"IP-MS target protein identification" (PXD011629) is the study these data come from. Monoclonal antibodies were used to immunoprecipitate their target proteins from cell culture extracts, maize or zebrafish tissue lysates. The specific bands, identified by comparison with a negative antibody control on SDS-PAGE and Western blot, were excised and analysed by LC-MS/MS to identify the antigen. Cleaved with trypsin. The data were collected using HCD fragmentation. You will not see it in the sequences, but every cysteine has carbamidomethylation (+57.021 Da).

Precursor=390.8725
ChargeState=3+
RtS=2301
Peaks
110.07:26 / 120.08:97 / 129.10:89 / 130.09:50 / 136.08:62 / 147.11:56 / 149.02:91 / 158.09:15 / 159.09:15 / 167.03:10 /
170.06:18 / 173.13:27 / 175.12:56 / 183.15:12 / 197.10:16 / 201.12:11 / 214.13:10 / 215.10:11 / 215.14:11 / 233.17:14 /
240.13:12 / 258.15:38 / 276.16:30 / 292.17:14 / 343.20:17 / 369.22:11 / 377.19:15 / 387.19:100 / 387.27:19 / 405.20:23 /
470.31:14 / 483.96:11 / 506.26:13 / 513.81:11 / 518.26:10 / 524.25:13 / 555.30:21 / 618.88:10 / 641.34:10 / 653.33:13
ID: YKVDFIEEK, 0.99
Molecular formula: C55H83N11O17; Calculated monoisotopic mass: 1169.5968 Da; Mass error: -1.0 ppm; Matched intensity: 56%; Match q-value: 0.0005; Protein: Large ribosomal subunit protein mL39 (MRPL39, Q9NYK5); Organism: Homo sapiens; Order not shown by the fragments: Y1-K2, V3-D4
Peaks accounted for:
m/z 147.11: y1
m/z 276.16: y2
m/z 405.20: y3
m/z 292.17: b2
m/z 506.26: b4
m/z 653.33: b5
m/z 129.10: y1-H2O
m/z 130.09: y1-NH3
m/z 258.15: y2-H2O
m/z 387.19: y3-H2O
m/z 215.10: VD internal
m/z 343.20: KVD internal
m/z 120.08: imm. F
m/z 136.08: imm. Y